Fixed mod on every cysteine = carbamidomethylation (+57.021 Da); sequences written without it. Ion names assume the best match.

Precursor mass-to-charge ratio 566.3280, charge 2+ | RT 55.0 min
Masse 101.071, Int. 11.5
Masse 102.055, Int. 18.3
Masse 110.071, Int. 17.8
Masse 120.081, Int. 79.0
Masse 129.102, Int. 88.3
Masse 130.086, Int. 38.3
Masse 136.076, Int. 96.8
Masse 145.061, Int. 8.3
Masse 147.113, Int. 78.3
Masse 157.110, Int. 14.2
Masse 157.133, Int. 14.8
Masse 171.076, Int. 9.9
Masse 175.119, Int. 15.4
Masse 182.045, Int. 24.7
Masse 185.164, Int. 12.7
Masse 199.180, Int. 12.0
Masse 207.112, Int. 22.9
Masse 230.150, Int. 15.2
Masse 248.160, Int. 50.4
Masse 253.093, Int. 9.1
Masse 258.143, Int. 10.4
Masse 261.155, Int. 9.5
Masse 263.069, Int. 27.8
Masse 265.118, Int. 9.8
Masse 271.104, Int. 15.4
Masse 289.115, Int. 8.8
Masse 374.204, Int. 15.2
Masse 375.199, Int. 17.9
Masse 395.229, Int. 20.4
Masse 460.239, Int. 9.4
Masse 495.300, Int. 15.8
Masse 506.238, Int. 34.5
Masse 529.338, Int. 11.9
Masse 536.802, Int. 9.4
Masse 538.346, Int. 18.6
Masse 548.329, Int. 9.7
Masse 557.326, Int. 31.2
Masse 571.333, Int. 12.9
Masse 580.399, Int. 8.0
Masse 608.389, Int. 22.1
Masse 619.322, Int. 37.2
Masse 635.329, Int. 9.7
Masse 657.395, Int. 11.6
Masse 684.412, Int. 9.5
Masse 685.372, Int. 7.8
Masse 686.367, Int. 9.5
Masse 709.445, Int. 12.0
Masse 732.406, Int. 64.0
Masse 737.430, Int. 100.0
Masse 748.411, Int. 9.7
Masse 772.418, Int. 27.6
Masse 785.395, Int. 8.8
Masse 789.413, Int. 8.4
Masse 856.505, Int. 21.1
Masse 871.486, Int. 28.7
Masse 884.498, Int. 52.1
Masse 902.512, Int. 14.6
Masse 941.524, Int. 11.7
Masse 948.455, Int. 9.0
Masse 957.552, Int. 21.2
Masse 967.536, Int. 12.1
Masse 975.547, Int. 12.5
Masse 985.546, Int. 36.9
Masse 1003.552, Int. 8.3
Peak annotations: 737.430 -> b7 | 129.102 -> y1-H2O | 120.081 -> imm. F | 147.113 -> y1 | 884.498 -> b8 | 248.160 -> y2 | 130.086 -> y1-NH3 | 985.546 -> b9 | 557.326 -> precursor-H2O(2+) | 608.389 -> b6 | 957.552 -> a9 | 856.505 -> a8 | 395.229 -> y3 | 102.055 -> imm. E | 495.300 -> b5 | 230.150 -> y2-H2O | 975.547 -> y9 | 967.536 -> b9-H2O
Proposed peptide: RPALGIEFTK (very high)
PTMs: none
Calculated mass: 1130.6448 Da
Precursor mass error: -3.0 ppm
Bond coverage: 6 of 9
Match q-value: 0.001
Precursor neutral mass: 1130.641 Da
Specificity: one end was not made by the enzyme

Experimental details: Proteolysis: trypsin. MS instrument: Orbitrap Exploris 480 | fragmentation: HCD.